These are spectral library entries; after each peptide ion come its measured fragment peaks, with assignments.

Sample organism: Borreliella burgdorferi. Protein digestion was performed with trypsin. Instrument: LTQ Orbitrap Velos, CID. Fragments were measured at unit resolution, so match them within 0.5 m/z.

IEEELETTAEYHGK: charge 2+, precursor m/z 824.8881
#1 438.95 : 14
#2 441.02 : 14
#3 483.11 : 12 <b4-H2O>
#4 501.24 : 16 <b4>
#5 504.19 : 24 <y4>
#6 540.14 : 17
#7 541.13 : 19
#8 614.32 : 12 <b5>
#9 630.19 : 10
#10 633.30 : 23 <y5>
#11 695.15 : 41
#12 703.76 : 36 <y12²⁺>
#13 704.36 : 71 <y6>
#14 705.27 : 26 <y6 isotope>
#15 706.16 : 12
#16 707.16 : 14
#17 743.47 : 16
#18 759.53 : 14 <y13-H2O²⁺>
#19 768.67 : 19 <y13²⁺>
#20 789.27 : 12
#21 805.40 : 60 <y7>
#22 806.33 : 54
#23 807.22 : 70
#24 808.24 : 14
#25 814.62 : 10
#26 816.08 : 96 <prec-H2O²⁺>
#27 816.96 : 20
#28 906.40 : 100 <y8>
#29 907.43 : 42 <y8 isotope>
#30 998.40 : 11 <b9-H2O>
#31 1017.44 : 21 <y9-H2O>
#32 1035.43 : 98 <y9>
#33 1036.48 : 35 <y9 isotope>
#34 1148.53 : 42 <y10>
#35 1149.63 : 23 <y10 isotope>
#36 1277.51 : 16 <y11>
#37 1278.58 : 12 <y11 isotope>
#38 1406.65 : 19 <y12>
#39 1445.59 : 25 <b12>
#40 1446.61 : 14 <b12 isotope>
Certainty: 0.99